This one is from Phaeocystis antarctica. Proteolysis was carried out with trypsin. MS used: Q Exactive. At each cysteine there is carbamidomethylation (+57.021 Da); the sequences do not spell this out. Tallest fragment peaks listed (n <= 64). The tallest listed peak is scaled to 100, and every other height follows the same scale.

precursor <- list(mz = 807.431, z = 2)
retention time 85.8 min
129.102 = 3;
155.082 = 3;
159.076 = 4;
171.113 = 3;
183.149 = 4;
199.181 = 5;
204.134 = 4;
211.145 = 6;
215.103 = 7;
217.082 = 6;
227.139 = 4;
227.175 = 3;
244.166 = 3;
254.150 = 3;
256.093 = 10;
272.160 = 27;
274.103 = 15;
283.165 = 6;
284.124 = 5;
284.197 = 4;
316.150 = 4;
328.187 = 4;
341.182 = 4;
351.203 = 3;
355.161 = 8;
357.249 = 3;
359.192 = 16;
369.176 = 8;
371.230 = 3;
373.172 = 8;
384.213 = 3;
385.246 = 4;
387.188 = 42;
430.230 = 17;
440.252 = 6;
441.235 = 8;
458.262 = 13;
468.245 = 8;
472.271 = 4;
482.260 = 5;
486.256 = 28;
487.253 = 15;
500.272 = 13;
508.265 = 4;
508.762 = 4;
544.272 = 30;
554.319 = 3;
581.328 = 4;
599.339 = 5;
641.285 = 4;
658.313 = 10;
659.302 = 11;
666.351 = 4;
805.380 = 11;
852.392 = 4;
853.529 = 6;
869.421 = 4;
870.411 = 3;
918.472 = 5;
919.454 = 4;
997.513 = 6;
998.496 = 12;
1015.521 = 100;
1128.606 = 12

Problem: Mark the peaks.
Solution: 430.230 (y4), 487.253 (y5 +G), 544.272 (y6 +G), 658.313 (y7 +N), 805.380 (y8 +F), 918.472 (y9 +L), 1015.521 (y10 +P), 508.265 (y10(2+)), 1128.606 (y11 +I), 215.103 (b2 +VD), 316.150 (b3 +T), 373.172 (b4 +G), 486.256 (b5 +L), 599.339 (b6 +I), 129.102 (y1-H2O), 641.285 (y7-NH3), 997.513 (y10-H2O), 998.496 (y10-NH3), 355.161 (b4-H2O), 468.245 (b5-H2O), 581.328 (b6-H2O), 458.262 (a5), 155.082 (int(GP)), 159.076 (int(TG)), 171.113 (int(GL)), 183.149 (int(IP-CO)), 199.181 (int(LI-CO)), 211.145 (int(IP)), 217.082 (int(DT)), 227.175 (int(LI)), 254.150 (int(TGL-H2O)), 256.093 (int(DTG-H2O)), 272.160 (int(TGL)), 274.103 (int(DTG)), 284.124 (int(PGE)), 284.197 (int(GLI)), 385.246 (int(TGLI)), 387.188 (int(DTGL)), 508.762 (y10(2+)+i)

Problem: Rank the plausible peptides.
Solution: VDTGLIPLFNGGPGEK
Conf.: 99%
Alternative assignments: none in contention

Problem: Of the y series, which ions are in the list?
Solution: y4, y5, y6, y7, y8, y9, y10 and y11.

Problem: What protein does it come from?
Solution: Fructose-bisphosphate aldolase (PANT1444_LOCUS15377, A0A7S0EZV7), residues 110 to 125.

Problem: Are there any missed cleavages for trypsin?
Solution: No missed cleavages.

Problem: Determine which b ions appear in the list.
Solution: b2, b3, b4, b5 and b6.